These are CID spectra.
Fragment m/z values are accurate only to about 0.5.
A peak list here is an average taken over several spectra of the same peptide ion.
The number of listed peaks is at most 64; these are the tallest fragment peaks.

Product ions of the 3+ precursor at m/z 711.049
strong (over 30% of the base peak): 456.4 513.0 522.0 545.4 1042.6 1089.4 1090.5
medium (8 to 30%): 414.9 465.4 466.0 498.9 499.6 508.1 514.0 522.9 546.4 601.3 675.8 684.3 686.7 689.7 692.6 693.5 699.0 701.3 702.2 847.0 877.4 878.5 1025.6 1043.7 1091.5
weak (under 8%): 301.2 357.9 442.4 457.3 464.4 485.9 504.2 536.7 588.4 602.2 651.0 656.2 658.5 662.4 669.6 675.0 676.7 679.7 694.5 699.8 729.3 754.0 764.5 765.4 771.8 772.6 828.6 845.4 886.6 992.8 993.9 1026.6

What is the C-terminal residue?
Lysine, K.

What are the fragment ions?
ion	m/z
b5++	301.2
b7++	414.9
b4	464.4
b8++	465.4
b9-H2O++	513.0
b9++	522.0
y9++	545.4
y5	588.4
b5	601.3
b5 isotope	602.2
y7	845.4
b15-H2O++	877.4
b15++	886.6
b9	1042.6
b9 isotope	1043.7
y9	1089.4
y9 isotope	1090.5

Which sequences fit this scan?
{"RPPIHINTIPM[Oxidation]EQLDNVK": "confident, 99%"}

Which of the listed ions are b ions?
b4, b5, b7, b8, b9 and b15.

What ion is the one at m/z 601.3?
m/z 601.3: b5, the first 5 residues (RPPIH), charge 1+.

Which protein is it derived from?
FACT complex subunit spt16 (spt16, O94267), residues 873 to 890.